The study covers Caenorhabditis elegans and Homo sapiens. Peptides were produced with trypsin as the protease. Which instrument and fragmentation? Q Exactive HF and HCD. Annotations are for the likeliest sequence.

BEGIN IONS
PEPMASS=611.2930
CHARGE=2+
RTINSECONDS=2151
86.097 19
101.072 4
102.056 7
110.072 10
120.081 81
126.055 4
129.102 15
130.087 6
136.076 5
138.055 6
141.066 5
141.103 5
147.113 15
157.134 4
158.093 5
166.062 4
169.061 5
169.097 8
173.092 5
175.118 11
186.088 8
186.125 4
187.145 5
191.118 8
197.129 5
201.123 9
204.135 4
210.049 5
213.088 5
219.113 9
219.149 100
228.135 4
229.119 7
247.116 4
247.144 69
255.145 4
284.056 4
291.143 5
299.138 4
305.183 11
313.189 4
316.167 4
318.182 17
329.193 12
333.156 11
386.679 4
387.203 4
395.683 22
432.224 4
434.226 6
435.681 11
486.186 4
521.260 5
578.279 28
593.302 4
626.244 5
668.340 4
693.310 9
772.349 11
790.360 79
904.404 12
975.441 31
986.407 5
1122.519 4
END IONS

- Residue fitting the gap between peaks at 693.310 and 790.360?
  The residue mass of proline (P) is 97.053, which matches the gap of 97.050.

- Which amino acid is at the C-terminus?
  K, that is, lysine.

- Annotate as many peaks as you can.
  y1 +K at 147.113 | y3 +GT at 305.183 | y4 +E at 434.226 | y5 +S at 521.260 | y6 +G at 578.279 | y7 +D at 693.310 | y8 +P at 790.360 | y8 2+ at 395.683 | y9 +N at 904.404 | y10 +A at 975.441 | b2 +VF at 247.144 | b3 +A at 318.182 | b4 +N at 432.224 | y1-H2O at 129.102 | y1-NH3 at 130.087 | y8-H2O at 772.349 | y8-H2O 2+ at 386.679 | a2 at 219.149 | AN-CO internal at 158.093 | AN internal at 186.088 | FA-CO internal at 191.118 | PD internal at 213.088 | FA internal at 219.113 | FAN internal at 333.156 | PDGSE internal at 486.186 | immonium E at 102.056 | immonium F at 120.081

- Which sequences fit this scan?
  1. VFANPDGSEGTK, almost certain